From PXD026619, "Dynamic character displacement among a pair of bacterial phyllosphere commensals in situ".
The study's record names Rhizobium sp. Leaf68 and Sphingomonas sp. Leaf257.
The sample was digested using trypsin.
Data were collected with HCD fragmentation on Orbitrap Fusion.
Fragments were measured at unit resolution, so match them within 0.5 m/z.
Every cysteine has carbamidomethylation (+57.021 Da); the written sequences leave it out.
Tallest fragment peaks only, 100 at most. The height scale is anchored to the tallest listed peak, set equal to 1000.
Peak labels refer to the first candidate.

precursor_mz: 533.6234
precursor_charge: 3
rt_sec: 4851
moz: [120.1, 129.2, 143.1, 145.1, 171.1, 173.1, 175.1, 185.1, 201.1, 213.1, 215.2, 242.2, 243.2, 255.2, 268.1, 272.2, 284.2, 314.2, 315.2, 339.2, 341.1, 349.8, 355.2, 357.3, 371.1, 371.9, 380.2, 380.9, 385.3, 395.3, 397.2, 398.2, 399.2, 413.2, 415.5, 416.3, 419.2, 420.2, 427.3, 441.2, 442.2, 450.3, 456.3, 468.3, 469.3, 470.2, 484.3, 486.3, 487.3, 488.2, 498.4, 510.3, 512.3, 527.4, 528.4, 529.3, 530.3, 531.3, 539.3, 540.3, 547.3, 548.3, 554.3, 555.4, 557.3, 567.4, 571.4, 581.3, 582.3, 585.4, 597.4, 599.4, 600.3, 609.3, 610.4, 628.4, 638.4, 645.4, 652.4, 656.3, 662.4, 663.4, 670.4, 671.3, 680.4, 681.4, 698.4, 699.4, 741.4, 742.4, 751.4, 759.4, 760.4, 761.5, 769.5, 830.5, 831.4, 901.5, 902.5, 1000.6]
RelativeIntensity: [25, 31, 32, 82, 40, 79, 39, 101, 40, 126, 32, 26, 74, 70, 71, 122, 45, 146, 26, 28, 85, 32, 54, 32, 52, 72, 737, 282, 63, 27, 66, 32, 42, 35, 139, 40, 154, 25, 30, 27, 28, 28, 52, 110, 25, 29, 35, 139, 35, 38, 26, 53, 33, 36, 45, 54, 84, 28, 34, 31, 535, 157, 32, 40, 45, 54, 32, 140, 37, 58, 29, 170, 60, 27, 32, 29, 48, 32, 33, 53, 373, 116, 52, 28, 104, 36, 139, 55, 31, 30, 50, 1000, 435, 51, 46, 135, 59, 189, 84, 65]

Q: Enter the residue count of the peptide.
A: 15 amino acid residues.

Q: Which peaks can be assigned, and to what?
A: immonium F at 120.1; a2 at 145.1; b2 at 173.1; y1 at 175.1; y2-NH3 at 255.2; y2 at 272.2; y6++ at 380.2; b4-H2O at 397.2; y3 at 419.2; y3 isotope at 420.2; b5-H2O at 468.3; b5 at 486.3; b5 isotope at 487.3; y4-H2O at 529.3; y4-NH3 at 530.3; y4-NH3 isotope at 531.3; y4 at 547.3; y4 isotope at 548.3; y10++ at 557.3; b6-H2O at 581.3; b6-H2O isotope at 582.3; b6 at 599.4; b6 isotope at 600.3; y5-NH3 at 645.4; y5 at 662.4; y5 isotope at 663.4; b7-H2O at 680.4; b7-H2O isotope at 681.4; b7 at 698.4; b7 isotope at 699.4; y6-H2O at 741.4; y6 at 759.4; y6 isotope at 760.4; b8 at 769.5; y7 at 830.5; y7 isotope at 831.4; y8 at 901.5; y8 isotope at 902.5; y9 at 1000.6

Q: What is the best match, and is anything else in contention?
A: ATLEAIVAAPDQFPR (almost certain, 99%)